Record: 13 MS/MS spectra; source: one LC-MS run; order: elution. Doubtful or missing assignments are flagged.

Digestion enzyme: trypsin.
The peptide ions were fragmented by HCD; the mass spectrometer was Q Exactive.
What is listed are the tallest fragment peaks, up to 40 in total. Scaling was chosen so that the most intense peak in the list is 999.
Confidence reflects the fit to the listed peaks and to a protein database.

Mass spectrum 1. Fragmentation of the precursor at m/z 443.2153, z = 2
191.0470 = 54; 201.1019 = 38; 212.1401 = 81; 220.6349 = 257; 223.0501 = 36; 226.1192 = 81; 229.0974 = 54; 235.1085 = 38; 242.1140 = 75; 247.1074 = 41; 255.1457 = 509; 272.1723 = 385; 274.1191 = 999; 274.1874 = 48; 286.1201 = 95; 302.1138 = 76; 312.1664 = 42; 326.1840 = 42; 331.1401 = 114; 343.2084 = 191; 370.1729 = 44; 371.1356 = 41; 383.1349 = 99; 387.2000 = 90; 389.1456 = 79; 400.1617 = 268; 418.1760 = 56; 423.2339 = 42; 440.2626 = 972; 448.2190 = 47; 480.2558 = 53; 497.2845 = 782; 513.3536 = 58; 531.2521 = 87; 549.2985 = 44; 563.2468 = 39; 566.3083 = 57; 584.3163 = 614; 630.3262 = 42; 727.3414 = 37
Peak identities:
| m/z | ion |
|---|---|
| 272.17 | y2 |
| 343.21 | y3 |
| 440.26 | y4 |
| 220.63 | y4^2 |
| 497.28 | y5 |
| 584.32 | y6 |
| 302.11 | b3 |
| 389.15 | b4 |
| 255.15 | y2-NH3 |
| 326.18 | y3-NH3 |
| 423.23 | y4-NH3 |
| 480.26 | y5-NH3 |
| 566.31 | y6-H2O |
| 371.14 | b4-H2O |
| 274.12 | a3 |
| 226.12 | int. GPA |
| 235.11 | int. FS |
| 242.11 | int. SGP |
Peptide call: D[Dehydrated]GFSGPAPR
Estimated confidence: probable
Theoretical neutral mass: 884.4141 Da
Cleavages seen: 5 of 8

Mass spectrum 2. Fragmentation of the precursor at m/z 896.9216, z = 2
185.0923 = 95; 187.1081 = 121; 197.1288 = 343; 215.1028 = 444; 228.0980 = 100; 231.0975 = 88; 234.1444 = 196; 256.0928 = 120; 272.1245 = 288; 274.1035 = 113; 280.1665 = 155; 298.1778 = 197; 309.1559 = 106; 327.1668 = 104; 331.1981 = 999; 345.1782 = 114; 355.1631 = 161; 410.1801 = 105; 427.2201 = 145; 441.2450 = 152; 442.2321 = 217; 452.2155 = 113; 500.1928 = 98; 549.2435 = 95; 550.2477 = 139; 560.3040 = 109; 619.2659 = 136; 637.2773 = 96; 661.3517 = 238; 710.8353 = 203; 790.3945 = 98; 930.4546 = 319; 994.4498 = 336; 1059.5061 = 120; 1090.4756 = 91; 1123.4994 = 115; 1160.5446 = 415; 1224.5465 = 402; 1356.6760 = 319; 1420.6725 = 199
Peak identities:
| m/z | ion |
|---|---|
| 234.14 | y2 |
| 331.20 | y3 |
| 560.30 | y5 |
| 661.35 | y6 |
| 790.39 | y7 |
| 994.45 | y9 |
| 1123.50 | y10 |
| 1224.55 | y11 |
| 1420.67 | y13 |
| 710.84 | y13^2 |
| 215.10 | b2 |
| 272.12 | b3 |
| 441.25 | y4-H2O |
| 442.23 | y4-NH3 |
| 930.45 | y9-CH4SO |
| 1160.54 | y11-CH4SO |
| 355.16 | b4-H2O |
| 452.22 | b5-H2O |
| 187.11 | a2 |
| 185.09 | int. PS |
| 197.13 | int. PV |
| 231.10 | int. TQ[Deamidated] |
| 256.09 | int. DGT-H2O |
| 274.10 | int. DGT |
| 280.17 | int. TPV-H2O |
| 298.18 | int. TPV |
| 309.16 | int. TQP-H2O |
| 327.17 | int. TQP |
| 427.22 | int. PVTQ[Deamidated] |
Peptide call: VDGTPVTQ[Deamidated]GM[Oxidation]ETTQPSK
Estimated confidence: secure
Theoretical neutral mass: 1791.8197 Da
Cleavages seen: 11 of 16

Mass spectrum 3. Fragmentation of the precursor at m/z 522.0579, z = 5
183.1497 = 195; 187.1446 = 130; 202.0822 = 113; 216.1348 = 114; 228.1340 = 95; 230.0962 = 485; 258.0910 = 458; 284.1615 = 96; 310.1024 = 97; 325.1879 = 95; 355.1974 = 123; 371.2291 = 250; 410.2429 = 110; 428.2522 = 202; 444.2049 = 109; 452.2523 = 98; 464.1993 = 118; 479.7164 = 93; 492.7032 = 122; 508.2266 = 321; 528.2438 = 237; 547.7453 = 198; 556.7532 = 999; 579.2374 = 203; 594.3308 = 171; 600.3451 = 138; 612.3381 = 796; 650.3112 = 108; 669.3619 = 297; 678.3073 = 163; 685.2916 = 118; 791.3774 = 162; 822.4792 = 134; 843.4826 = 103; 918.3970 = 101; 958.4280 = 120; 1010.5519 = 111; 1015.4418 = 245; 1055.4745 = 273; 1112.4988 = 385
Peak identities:
| m/z | ion |
|---|---|
| 444.20 | y3 |
| 918.40 | y6 |
| 1015.44 | y7 |
| 508.23 | y7^2 |
| 1112.50 | y8 |
| 556.75 | y8^2 |
| 685.29 | y10^2 |
| 371.23 | b3 |
| 612.34 | b6 |
| 355.20 | b7^2 |
| 822.48 | b8 |
| 1010.55 | b10 |
| 547.75 | y8-H2O^2 |
| 594.33 | b6-H2O |
| 228.13 | int. IN |
| 230.10 | int. PC[Carbamidomethyl]-CO |
| 258.09 | int. PC[Carbamidomethyl] |
| 325.19 | int. INP |
| 452.25 | int. PSGPI |
Peptide call: KLEPSGPISTINPC[Carbamidomethyl]PPC[Carbamidomethyl]K[Carbamidomethyl]EC[Carbamidomethyl]HK
Estimated confidence: outside chance
Competing matches: KLEPSGPISTINPC[Carbamidomethyl]PPC[Carbamidomethyl]KE[Carbamidomethyl]C[Carbamidomethyl]HK, outside chance
These differ only in where the modification sits.

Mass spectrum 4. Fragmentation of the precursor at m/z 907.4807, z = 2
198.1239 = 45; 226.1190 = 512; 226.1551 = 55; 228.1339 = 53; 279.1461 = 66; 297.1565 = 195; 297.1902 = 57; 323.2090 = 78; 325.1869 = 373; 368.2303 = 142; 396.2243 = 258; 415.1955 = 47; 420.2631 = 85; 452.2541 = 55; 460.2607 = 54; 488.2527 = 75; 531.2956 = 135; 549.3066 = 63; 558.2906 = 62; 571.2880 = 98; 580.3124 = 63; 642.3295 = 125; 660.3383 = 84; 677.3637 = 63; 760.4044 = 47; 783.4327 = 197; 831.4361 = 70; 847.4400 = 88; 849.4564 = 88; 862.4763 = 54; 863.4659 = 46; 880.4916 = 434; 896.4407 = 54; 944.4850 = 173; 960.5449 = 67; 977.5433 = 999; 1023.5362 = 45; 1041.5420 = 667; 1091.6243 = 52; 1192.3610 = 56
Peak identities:
| m/z | ion |
|---|---|
| 847.44 | y7 |
| 944.49 | y8 |
| 1041.54 | y9 |
| 297.16 | b3 |
| 396.22 | b4 |
| 660.34 | b6 |
| 558.29 | y5-CH4SO |
| 783.43 | y7-CH4SO |
| 880.49 | y8-CH4SO |
| 977.54 | y9-CH4SO |
| 1023.54 | y9-H2O |
| 279.15 | b3-H2O |
| 642.33 | b6-H2O |
| 368.23 | a4 |
| 323.21 | int. PPK |
| 325.19 | int. PQV |
| 420.26 | int. PPPK |
| 452.25 | int. PPKE |
| 488.25 | int. PQVY |
| 549.31 | int. PPPKE |
| 580.31 | int. PPKEQ |
| 677.36 | int. PPPKEQ |
Peptide call: APQVYTIPPPKEQM[Oxidation]AK
Estimated confidence: uncertain

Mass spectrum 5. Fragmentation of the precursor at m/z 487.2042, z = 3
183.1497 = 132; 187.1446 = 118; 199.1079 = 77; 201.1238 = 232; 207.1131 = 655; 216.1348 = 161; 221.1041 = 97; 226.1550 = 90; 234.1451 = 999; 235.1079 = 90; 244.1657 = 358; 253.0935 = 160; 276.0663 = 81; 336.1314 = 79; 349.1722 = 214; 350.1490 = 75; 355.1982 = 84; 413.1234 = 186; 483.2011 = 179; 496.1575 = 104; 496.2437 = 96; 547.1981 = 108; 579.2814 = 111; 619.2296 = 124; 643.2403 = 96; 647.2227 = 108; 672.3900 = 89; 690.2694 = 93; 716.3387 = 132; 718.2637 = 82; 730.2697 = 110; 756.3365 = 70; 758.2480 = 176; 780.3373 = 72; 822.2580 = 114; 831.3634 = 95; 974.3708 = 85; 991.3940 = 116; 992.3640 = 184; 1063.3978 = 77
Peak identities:
| m/z | ion |
|---|---|
| 234.15 | y2 |
| 349.17 | y3 |
| 496.24 | y4 |
| 780.34 | y6 |
| 216.13 | y2-H2O |
| 579.28 | y5-CH4SO |
| 716.34 | y6-CH4SO |
| 831.36 | y7-CH4SO |
| 991.39 | y8-CH4SO |
| 413.12 | int. C[Carbamidomethyl]DH |
| 547.20 | int. DHM[Oxidation]F |
Peptide call: VASFC[Carbamidomethyl]DHM[Oxidation]FN[Deamidated]SK
Estimated confidence: uncertain

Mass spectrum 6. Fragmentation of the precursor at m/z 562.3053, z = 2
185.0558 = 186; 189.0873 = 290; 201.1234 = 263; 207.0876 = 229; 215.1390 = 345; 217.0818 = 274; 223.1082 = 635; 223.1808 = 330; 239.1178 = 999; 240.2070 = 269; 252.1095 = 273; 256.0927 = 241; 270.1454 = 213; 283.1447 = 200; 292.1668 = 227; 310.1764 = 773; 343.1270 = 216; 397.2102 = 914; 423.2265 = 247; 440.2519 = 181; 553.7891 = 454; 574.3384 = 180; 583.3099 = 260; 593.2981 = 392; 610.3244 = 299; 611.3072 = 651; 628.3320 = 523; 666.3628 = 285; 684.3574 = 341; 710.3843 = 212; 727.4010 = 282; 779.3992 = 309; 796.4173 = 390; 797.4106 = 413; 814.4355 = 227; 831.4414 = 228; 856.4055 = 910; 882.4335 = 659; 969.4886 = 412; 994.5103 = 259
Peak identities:
| m/z | ion |
|---|---|
| 310.18 | y2 |
| 397.21 | y3 |
| 583.31 | y5 |
| 684.36 | y6 |
| 856.41 | y8 |
| 969.49 | y9 |
| 440.25 | b4 |
| 628.33 | b6 |
| 727.40 | b7 |
| 814.44 | b8 |
| 292.17 | y2-H2O |
| 423.23 | b4-NH3 |
| 610.32 | b6-H2O |
| 611.31 | b6-NH3 |
| 796.42 | b8-H2O |
| 797.41 | b8-NH3 |
| 240.21 | a2 |
| 553.79 | precursor-NH3^2 |
| 189.09 | int. TS |
| 217.08 | int. DT |
Peptide call: [Delta:H(2)C(2)]-KIGDTSVSYK
Estimated confidence: probable
Theoretical neutral mass: 1122.5921 Da
Cleavages seen: 7 of 9

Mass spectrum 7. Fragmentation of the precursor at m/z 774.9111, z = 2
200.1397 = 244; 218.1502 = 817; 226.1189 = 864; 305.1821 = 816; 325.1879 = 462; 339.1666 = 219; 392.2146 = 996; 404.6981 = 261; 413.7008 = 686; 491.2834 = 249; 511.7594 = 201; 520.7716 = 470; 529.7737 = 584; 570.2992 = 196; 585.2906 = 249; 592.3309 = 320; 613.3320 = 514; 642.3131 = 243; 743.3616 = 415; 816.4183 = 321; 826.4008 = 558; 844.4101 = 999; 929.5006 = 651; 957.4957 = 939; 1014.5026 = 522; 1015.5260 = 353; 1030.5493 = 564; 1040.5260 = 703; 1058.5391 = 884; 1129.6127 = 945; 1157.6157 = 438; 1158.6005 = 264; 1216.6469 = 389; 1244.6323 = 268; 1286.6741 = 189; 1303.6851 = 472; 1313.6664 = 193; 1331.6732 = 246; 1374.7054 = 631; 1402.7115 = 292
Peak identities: -
Peptide call: unassigned

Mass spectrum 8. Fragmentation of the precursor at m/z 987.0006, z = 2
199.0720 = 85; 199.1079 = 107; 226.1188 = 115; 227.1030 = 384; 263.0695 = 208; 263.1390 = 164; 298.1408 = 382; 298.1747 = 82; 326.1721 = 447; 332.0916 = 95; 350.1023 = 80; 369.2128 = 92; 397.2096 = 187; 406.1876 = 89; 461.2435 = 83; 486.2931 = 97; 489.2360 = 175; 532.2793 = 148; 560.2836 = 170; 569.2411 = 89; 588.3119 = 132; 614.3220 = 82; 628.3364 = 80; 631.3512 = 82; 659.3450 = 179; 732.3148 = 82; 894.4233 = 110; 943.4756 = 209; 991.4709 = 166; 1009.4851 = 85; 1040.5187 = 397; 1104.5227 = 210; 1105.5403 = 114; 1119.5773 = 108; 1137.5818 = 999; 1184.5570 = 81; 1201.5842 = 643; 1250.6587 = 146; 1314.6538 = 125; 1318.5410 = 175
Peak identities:
| m/z | ion |
|---|---|
| 1104.52 | y9 |
| 1201.58 | y10 |
| 1314.65 | y11 |
| 298.14 | b3 |
| 397.21 | b4 |
| 659.35 | b6 |
| 943.48 | y8-CH4SO |
| 1137.58 | y10-CH4SO |
| 1184.56 | y10-NH3 |
| 369.21 | a4 |
| 631.35 | a6 |
| 326.17 | int. PQ[Deamidated]V |
| 489.24 | int. PQ[Deamidated]VY |
Peptide call: APQ[Deamidated]VYVLPPPEEEM[Oxidation]TKK
Estimated confidence: uncertain
Competing matches: APQ[Deamidated]VYVLPP[Oxidation]PEEEMTKK, outside chance
These differ only in where the modification sits.

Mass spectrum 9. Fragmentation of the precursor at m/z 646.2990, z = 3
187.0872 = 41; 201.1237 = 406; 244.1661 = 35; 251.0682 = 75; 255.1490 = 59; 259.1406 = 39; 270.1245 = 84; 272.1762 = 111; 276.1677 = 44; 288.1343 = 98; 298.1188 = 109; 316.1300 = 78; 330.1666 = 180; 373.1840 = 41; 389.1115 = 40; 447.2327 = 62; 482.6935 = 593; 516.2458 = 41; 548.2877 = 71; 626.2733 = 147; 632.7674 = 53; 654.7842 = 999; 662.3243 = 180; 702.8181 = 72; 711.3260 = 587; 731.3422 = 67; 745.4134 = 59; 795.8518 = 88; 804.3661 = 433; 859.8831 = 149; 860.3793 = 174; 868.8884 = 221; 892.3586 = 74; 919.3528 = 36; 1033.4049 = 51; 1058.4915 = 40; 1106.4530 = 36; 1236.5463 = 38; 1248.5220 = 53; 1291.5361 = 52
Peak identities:
| m/z | ion |
|---|---|
| 626.27 | y10^2 |
| 654.78 | y11^2 |
| 711.33 | y12^2 |
| 804.37 | y13^2 |
| 868.89 | y14^2 |
| 201.12 | b2 |
| 330.17 | b3 |
| 516.25 | b4 |
| 1291.54 | y11-NH3 |
| 702.82 | y12-NH3^2 |
| 795.85 | y13-NH3^2 |
| 859.88 | y14-H2O^2 |
| 860.38 | y14-NH3^2 |
| 288.13 | int. EW-CO |
| 298.12 | int. EW-H2O |
| 316.13 | int. EW |
Peptide call: SLEWIGNFHPYN[Deamidated]DDTK
Estimated confidence: uncertain
Competing matches: SLEWIGN[Deamidated]FHPYNDDTK, outside chance
These differ only in where the modification sits.

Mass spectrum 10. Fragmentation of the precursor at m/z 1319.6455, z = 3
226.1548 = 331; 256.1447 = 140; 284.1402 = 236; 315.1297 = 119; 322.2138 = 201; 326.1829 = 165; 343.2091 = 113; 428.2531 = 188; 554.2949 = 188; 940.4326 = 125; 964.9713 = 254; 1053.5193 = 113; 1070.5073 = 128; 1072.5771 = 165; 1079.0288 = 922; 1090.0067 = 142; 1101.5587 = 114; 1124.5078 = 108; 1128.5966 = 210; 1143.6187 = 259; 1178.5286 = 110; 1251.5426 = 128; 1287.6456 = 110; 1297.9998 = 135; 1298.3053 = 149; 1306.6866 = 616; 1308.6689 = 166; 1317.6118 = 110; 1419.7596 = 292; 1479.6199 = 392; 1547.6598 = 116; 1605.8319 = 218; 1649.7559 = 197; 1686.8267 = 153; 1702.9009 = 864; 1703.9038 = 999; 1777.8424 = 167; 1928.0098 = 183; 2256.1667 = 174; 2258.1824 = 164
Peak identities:
| m/z | ion |
|---|---|
| 343.21 | y3 |
| 1072.58 | y11 |
| 1143.62 | y12 |
| 1306.69 | y13 |
| 1419.76 | y14 |
| 1605.83 | y15 |
| 1702.90 | y16 |
| 1928.01 | y18 |
| 2256.17 | y22 |
| 1128.60 | y22^2 |
| 1649.76 | b29^2 |
| 326.18 | y3-NH3 |
| 315.13 | b4-H2O |
| 1251.54 | b11-CH4SO |
| 554.29 | int. PGSSPK |
| 1703.90 | y16 isotope |
Peptide call: ASSSVSYM[Oxidation]HWYQQKPGSSPKPWIYATSNLASGVPAR selected as M+2
Estimated confidence: outside chance
Competing matches: ASSSVSYM[Oxidation]HWYQ[Deamidated]QKPGSSPKPWIYATSNLASGVPAR selected as M+1, outside chance; ASSSVSYM[Oxidation]HWYQQ[Deamidated]KPGSSPKPWIYATSNLASGVPAR selected as M+1, outside chance; ASSSVSYMHW[Oxidation]YQQKPGSSPKPWIYATSNLASGVPAR selected as M+2, outside chance

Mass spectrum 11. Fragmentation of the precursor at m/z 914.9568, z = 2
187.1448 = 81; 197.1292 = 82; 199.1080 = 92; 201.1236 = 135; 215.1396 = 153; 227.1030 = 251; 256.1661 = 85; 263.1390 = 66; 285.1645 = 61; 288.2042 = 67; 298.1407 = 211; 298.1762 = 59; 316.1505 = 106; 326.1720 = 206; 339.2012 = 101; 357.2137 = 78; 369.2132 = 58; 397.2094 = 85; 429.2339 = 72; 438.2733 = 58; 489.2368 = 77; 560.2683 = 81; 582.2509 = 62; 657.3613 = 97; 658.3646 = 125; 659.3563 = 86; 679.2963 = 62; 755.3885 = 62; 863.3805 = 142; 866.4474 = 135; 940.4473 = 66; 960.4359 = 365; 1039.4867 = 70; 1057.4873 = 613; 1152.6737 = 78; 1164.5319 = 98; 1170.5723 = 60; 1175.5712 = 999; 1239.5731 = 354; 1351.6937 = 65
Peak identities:
| m/z | ion |
|---|---|
| 863.38 | y7 |
| 960.44 | y8 |
| 1057.49 | y9 |
| 1170.57 | y10 |
| 298.14 | b3 |
| 397.21 | b4 |
| 560.27 | b5 |
| 1039.49 | y9-H2O |
| 755.39 | b7-NH3 |
| 369.21 | a4 |
| 326.17 | int. PQ[Deamidated]V |
| 489.24 | int. PQ[Deamidated]VY |
| 679.30 | int. PPPEEE |
Peptide call: APQ[Deamidated]VYVLPPPEEEMTK
Estimated confidence: probable
Theoretical neutral mass: 1827.8965 Da
Cleavages seen: 7 of 15

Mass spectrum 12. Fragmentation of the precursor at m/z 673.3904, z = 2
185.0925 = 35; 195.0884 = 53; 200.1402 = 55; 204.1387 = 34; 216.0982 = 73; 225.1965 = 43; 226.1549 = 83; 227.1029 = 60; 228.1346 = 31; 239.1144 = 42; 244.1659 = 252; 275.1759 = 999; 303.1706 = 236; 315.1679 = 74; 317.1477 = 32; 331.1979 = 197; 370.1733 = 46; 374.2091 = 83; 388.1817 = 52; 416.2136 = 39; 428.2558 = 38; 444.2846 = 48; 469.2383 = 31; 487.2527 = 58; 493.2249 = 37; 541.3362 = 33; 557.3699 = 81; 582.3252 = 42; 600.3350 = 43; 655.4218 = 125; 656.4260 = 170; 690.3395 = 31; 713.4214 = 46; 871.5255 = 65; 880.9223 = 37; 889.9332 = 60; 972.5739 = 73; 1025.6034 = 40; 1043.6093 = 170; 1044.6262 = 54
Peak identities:
| m/z | ion |
|---|---|
| 244.17 | y2 |
| 331.20 | y3 |
| 444.28 | y4 |
| 557.37 | y5 |
| 871.53 | y8 |
| 972.57 | y9 |
| 1043.61 | y10 |
| 303.17 | b2 |
| 374.21 | b3 |
| 690.34 | b6 |
| 226.15 | y2-H2O |
| 1025.60 | y10-H2O |
| 275.18 | a2 |
| 185.09 | int. SP |
| 200.14 | int. QV-CO |
| 216.10 | int. SQ |
| 228.13 | int. QV |
| 315.17 | int. SQV |
| 317.15 | int. TSQ |
| 388.18 | int. ATSQ |
| 416.21 | int. TSQV |
Peptide call: [Delta:H(2)C(2)]-YLATSQVLLSPK
Estimated confidence: probable
Theoretical neutral mass: 1344.7653 Da
Cleavages seen: 8 of 11

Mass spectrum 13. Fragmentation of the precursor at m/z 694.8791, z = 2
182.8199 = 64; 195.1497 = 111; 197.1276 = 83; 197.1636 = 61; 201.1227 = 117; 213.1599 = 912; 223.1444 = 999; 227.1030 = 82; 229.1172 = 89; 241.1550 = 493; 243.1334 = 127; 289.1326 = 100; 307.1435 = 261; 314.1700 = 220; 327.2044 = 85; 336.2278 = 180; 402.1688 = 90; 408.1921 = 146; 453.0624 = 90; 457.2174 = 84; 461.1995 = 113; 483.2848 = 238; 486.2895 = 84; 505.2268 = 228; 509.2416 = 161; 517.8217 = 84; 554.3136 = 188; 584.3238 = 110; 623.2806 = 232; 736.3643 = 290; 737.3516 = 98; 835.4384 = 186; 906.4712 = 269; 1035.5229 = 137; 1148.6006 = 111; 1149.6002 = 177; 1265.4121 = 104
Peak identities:
| m/z | ion |
|---|---|
| 307.14 | y2 |
| 408.19 | y3 |
| 509.24 | y4 |
| 623.28 | y5 |
| 736.36 | y6 |
| 835.44 | y7 |
| 906.47 | y8 |
| 1035.52 | y9 |
| 1148.60 | y10 |
| 241.16 | b2 |
| 483.28 | b4 |
| 554.31 | b5 |
| 289.13 | y2-H2O |
| 223.14 | b2-H2O |
| 336.23 | b3-H2O |
| 213.16 | a2 |
| 243.13 | int. LE |
| 314.17 | int. LEA |
| 327.20 | int. VLN |
Peptide call: [Delta:H(2)C(2)]-ITLEAVLNTTC[Carbamidomethyl]K
Estimated confidence: probable
Theoretical neutral mass: 1387.7381 Da
Cleavages seen: 9 of 11